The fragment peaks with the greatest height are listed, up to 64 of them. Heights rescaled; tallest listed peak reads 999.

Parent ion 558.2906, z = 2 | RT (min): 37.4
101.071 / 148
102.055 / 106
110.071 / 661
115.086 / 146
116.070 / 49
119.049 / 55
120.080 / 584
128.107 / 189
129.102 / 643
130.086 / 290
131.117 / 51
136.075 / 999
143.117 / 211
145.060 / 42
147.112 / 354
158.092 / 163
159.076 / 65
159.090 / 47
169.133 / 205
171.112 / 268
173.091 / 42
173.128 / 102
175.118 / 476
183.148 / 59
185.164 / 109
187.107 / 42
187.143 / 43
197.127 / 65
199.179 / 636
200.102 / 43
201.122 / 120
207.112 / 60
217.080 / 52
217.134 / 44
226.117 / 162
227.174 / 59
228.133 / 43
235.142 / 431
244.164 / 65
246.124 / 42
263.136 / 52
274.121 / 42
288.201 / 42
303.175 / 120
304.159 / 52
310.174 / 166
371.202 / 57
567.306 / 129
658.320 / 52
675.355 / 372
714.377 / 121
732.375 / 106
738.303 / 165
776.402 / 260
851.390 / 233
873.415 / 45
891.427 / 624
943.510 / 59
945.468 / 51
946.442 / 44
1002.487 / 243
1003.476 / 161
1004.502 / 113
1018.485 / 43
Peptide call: IGSGSFGTVYK (very strong, 99%)
Mods: none; Formula: C51H78N12O16; Precursor error: +0.7 ppm; Intensity explained: 36%; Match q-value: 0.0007; Precursor neutral mass: 1114.567 Da
Fragment matches: 136.075 Imm-Y | 129.102 y1-H2O | 120.080 Imm-F | 147.112 y1 | 130.086 y1-NH3 | 171.112 b2 | 1002.487 y10 | 143.117 a2 | 310.174 y2 | 567.306 y5 | 714.377 y6 | 945.468 y9

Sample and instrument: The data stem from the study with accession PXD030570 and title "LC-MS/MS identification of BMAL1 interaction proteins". Source species: Homo sapiens. Enzymatic digestion was performed using trypsin. Spectra were recorded on Q Exactive using HCD fragmentation.